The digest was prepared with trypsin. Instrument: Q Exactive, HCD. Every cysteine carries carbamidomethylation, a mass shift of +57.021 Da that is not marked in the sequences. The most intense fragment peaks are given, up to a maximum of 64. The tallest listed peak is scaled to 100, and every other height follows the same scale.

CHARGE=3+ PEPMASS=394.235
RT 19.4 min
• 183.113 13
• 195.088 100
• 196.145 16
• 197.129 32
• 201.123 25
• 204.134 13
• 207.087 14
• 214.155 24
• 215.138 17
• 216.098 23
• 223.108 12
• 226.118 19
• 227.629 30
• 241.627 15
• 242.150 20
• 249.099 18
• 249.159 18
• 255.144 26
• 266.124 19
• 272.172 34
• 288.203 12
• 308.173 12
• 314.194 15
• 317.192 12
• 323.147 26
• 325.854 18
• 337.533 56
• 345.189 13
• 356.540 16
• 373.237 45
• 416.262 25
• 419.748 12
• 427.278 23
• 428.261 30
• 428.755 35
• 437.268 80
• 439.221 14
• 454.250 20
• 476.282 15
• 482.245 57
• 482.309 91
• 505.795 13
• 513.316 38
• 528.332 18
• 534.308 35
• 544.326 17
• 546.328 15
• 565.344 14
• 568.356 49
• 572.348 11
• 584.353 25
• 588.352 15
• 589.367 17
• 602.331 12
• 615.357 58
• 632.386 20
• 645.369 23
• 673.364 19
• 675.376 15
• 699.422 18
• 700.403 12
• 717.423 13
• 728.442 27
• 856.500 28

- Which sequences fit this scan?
  LGHQLSTLRR
Conf.: confident

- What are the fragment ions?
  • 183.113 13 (?)
• 195.088 100 (?)
• 196.145 16 (?)
• 197.129 32 (?)
• 201.123 25 (?)
• 204.134 13 (?)
• 207.087 14 (?)
• 214.155 24 (?)
• 215.138 17 (?)
• 216.098 23 (?)
• 223.108 12 (?)
• 226.118 19 (?)
• 227.629 30 (?)
• 241.627 15 (?)
• 242.150 20 (?)
• 249.099 18 (?)
• 249.159 18 (?)
• 255.144 26 (?)
• 266.124 19 (?)
• 272.172 34 (?)
• 288.203 12 (?)
• 308.173 12 (b3)
• 314.194 15 (y2-NH3)
• 317.192 12 (?)
• 323.147 26 (int. GHQ)
• 325.854 18 (?)
• 337.533 56 (y8 3+)
• 345.189 13 (?)
• 356.540 16 (y9 3+)
• 373.237 45 (y6 2+)
• 416.262 25 (?)
• 419.748 12 (?)
• 427.278 23 (y3-NH3)
• 428.261 30 (y7-H2O 2+)
• 428.755 35 (y7-NH3 2+)
• 437.268 80 (y7 2+)
• 439.221 14 (?)
• 454.250 20 (?)
• 476.282 15 (?)
• 482.245 57 (?)
• 482.309 91 (?)
• 505.795 13 (y8 2+)
• 513.316 38 (?)
• 528.332 18 (y4-NH3)
• 534.308 35 (y9 2+)
• 544.326 17 (?)
• 546.328 15 (?)
• 565.344 14 (?)
• 568.356 49 (?)
• 572.348 11 (?)
• 584.353 25 (?)
• 588.352 15 (?)
• 589.367 17 (?)
• 602.331 12 (?)
• 615.357 58 (y5-NH3)
• 632.386 20 (y5)
• 645.369 23 (?)
• 673.364 19 (?)
• 675.376 15 (?)
• 699.422 18 (?)
• 700.403 12 (?)
• 717.423 13 (?)
• 728.442 27 (y6-NH3)
• 856.500 28 (y7-NH3)